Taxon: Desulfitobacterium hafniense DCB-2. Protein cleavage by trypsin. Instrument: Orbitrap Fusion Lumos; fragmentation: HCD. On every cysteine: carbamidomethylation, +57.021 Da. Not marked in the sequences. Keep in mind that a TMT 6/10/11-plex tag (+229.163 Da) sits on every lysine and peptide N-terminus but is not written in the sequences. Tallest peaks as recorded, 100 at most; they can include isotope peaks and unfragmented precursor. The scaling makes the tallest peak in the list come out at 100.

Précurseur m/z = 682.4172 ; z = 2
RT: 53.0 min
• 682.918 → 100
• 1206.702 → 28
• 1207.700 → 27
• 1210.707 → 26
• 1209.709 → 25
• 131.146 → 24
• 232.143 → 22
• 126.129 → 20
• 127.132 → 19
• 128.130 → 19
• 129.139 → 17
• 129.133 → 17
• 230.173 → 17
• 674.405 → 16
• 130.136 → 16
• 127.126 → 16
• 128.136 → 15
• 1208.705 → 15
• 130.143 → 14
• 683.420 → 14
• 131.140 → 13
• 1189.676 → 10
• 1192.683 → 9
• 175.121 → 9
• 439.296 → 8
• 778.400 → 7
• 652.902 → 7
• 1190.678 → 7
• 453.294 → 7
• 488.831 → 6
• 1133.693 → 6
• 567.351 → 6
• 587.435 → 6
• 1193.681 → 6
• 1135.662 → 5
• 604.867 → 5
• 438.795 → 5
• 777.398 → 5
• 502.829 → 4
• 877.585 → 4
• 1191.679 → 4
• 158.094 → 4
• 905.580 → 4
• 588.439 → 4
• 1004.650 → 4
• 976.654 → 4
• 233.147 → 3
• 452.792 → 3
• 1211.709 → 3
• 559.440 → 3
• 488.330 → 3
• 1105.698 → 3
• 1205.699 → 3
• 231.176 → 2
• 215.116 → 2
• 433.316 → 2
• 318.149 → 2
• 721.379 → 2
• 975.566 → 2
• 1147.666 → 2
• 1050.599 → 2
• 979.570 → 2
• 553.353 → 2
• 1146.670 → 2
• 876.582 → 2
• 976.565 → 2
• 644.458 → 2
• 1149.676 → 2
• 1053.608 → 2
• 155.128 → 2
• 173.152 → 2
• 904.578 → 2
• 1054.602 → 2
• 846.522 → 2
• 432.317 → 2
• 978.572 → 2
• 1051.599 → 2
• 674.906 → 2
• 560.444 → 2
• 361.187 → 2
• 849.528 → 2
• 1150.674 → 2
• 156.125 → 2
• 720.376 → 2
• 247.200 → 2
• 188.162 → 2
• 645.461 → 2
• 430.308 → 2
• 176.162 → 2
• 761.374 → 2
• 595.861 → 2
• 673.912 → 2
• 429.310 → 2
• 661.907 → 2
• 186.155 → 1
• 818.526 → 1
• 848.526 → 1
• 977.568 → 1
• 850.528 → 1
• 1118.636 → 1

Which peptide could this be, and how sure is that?
KGPYVEGR, 99%

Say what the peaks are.
175.121 -> y(1), 232.143 -> y(2), 361.187 -> y(3), 720.376 -> y(6), 777.398 -> y(7), 587.435 -> b(1), 644.458 -> b(2), 904.578 -> b(4), 452.792 -> b(4)^2+, 158.094 -> y(1)-NH3, 215.116 -> y(2)-NH3, 559.440 -> a(1), 876.582 -> a(4), 318.149 -> int GPY, 230.173 -> intact tag, 126.129 -> tag reporter, 127.126 -> tag reporter, 127.132 -> tag reporter, 128.130 -> tag reporter, 128.136 -> tag reporter, 129.133 -> tag reporter, 129.139 -> tag reporter, 130.136 -> tag reporter, 130.143 -> tag reporter, 131.140 -> tag reporter, 131.146 -> tag reporter, 231.176 -> intact tag isotope, 233.147 -> y(2) isotope, 560.444 -> a(1) isotope, 588.439 -> b(1) isotope, 645.461 -> b(2) isotope

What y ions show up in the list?
y1, y2, y3, y6 and y7.

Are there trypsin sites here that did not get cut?
1 found, after K1.